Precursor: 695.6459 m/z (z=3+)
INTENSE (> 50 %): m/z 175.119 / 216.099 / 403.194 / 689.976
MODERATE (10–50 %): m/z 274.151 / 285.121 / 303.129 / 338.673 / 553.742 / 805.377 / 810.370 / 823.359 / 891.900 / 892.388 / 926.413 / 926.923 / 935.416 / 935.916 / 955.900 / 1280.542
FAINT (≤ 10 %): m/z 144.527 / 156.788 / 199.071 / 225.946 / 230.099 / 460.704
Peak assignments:
- 175.119: y(1)
- 274.151: y(4)^2
- 338.673: y(5)^2
- 805.377: y(6)
- 403.194: y(6)^2
- 460.704: y(7)^2
- 553.742: y(9)^2
- 810.370: y(14)^2
- 891.900: y(15)^2
- 935.416: y(16)^2
- 216.099: b(2)
- 303.129: b(3)
- 823.359: b(8)
- 1280.542: b(12)
- 955.900: b(17)^2
- 926.413: y(16)-H2O^2
- 926.923: y(16)-NH3^2
- 199.071: b(2)-NH3
- 285.121: b(3)-H2O
- 689.976: precursor-NH3^3
- 935.916: y(16)^2 13C
Putative peptide: TNSYGGKDRGEDEESRER
Certainty: 99%
Theoretical neutral mass: 2083.9155 Da | Mass error: +0.2 ppm | Share of listed intensity explained: 94% | Bonds covered: 10 of 17 | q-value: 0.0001 | Precursor neutral mass: 2083.916 Da | Stretches of unproven order: T1-N2, G5-D8, G10-E11, S15-E17

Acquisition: Sample source (organism): Mus musculus. Experimental condition: material: nuclear extract; extract: GFP-trap immunoprecipitate. Enzyme: trypsin. The mass spectrometer used was Q Exactive HF-X, with HCD as the fragmentation method.